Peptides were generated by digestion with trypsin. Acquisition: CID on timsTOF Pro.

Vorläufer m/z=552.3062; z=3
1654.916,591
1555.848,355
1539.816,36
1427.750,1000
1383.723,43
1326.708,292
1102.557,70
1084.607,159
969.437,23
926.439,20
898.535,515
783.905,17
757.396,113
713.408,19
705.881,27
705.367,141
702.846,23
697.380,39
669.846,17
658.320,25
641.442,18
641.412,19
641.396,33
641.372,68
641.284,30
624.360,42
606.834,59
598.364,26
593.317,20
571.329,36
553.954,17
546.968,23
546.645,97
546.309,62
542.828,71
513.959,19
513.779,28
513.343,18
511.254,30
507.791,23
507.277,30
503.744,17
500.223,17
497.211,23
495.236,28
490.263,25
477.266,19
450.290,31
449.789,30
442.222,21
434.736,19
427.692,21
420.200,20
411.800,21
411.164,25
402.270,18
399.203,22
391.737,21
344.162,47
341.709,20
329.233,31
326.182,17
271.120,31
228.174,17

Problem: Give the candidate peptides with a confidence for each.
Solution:
1) VKTNQADTRPAVAAGR, probability 99%

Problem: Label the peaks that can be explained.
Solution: 898.54 is y9; 1084.61 is y11; 606.83 is y12++; 1326.71 is y13; 1427.75 is y14; 1555.85 is y15; 228.17 is b2; 571.33 is b5; 757.40 is b7; 624.36 is b6-H2O; 546.31 is p-H2O+++; 1654.92 is p; 344.16 is internal TNQ; 546.65 is p-H2O+++ isotope

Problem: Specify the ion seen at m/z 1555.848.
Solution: mz=1555.848; ion=y15; description=the last 15 residues (KTNQADTRPAVAAGR), charge 1+

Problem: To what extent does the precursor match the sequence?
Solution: The error is +3.4 ppm, given a calculated m/z of 552.3043.

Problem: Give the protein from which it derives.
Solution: Transcription initiation factor TFIID subunit 15 (TAF15, Q9AST1), residues 284 to 299 (shared; other genes: 2).